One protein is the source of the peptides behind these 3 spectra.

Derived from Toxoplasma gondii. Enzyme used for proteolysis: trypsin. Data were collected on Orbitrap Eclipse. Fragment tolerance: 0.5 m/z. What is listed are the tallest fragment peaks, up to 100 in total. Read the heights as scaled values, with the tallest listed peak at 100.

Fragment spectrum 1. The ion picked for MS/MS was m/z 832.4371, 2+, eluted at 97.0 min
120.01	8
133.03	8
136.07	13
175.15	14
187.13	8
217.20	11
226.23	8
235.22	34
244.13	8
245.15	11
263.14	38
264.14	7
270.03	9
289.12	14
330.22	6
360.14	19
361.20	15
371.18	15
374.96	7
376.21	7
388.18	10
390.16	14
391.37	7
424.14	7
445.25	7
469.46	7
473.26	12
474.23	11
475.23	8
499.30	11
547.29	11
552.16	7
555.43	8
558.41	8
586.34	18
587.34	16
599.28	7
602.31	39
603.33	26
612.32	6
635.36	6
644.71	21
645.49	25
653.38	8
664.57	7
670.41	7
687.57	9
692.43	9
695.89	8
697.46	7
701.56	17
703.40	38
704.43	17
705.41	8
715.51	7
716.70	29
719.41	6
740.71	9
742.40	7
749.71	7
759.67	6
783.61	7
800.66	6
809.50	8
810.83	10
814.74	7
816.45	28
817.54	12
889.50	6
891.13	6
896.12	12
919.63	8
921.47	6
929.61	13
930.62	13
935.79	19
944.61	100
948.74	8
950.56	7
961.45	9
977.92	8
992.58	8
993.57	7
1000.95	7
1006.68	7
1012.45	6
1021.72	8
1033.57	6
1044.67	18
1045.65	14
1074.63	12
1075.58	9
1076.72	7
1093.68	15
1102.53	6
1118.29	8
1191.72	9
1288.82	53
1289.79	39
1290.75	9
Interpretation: YVLPFDLLTPDSQR (confidence 0.99)
Ion assignments: {"immonium F": 120.01, "y1": 175.15, "a2": 235.22, "b2-H2O": 245.15, "b2": 263.14, "b3": 376.21, "y3": 390.16, "a4": 445.25, "b4": 473.26, "y5": 602.31, "y12^2": 701.56, "y6": 703.40, "y6+i": 704.43, "y7": 816.45, "y7+i": 817.54, "y8": 929.61, "b8": 961.45, "y9 or b9-H2O": 1044.67, "y10": 1191.72, "y11": 1288.82, "y11+i": 1289.79}

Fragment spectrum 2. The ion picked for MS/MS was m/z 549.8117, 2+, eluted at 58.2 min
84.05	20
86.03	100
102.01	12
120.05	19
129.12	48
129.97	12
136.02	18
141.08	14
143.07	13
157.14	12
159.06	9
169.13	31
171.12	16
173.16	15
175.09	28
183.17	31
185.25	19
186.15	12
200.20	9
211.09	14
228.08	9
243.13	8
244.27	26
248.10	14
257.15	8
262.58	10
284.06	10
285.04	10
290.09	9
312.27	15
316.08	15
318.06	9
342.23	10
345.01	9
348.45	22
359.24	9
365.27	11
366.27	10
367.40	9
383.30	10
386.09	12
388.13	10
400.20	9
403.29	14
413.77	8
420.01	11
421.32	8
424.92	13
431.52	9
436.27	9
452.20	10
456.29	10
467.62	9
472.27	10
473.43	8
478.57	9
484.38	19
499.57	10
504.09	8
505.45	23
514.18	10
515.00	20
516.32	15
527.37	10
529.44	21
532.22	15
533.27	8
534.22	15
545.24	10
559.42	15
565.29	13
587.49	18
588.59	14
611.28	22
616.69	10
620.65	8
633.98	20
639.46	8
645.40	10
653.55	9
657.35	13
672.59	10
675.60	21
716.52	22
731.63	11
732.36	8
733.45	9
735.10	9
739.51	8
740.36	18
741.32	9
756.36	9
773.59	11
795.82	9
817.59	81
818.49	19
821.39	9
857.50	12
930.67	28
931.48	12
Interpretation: APLTEALLDR (confidence 0.99)
Ion assignments: {"immonium L/I": 86.03, "b2": 169.13, "b4-H2O": 365.27, "b4": 383.30, "y3": 403.29, "y5": 587.49, "y6": 716.52, "y7": 817.59, "y7+i": 818.49, "y8": 930.67, "y8+i": 931.48}

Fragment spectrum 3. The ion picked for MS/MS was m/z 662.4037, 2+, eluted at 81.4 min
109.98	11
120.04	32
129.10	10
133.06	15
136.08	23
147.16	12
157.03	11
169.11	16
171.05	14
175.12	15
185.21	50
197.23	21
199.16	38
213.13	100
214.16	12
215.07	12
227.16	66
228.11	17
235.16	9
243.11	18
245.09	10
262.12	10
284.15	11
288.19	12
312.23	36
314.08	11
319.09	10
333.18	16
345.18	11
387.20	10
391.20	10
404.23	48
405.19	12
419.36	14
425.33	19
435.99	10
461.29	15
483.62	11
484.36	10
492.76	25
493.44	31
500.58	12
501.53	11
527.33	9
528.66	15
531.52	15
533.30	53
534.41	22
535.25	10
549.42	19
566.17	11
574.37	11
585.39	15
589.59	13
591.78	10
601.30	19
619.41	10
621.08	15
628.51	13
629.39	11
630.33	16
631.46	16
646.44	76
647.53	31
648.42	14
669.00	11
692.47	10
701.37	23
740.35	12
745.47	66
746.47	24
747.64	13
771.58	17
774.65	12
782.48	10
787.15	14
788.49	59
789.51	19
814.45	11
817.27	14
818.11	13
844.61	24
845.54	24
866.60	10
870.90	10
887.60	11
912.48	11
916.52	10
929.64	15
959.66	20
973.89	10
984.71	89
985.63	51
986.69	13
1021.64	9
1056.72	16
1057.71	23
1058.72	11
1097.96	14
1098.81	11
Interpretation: ILLPVSAVADAVR (confidence 0.99)
Ion assignments: {"y1": 175.12, "a2": 199.16, "b2": 227.16, "a3": 312.23, "y3": 345.18, "b4-H2O": 419.36, "y6": 630.33, "y7": 701.37, "y8": 788.49, "y8+i": 789.51, "y9": 887.60, "y10": 984.71, "y10+i": 985.63}

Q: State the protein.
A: RAP domain-containing protein (TGME49_320592, S8FD25).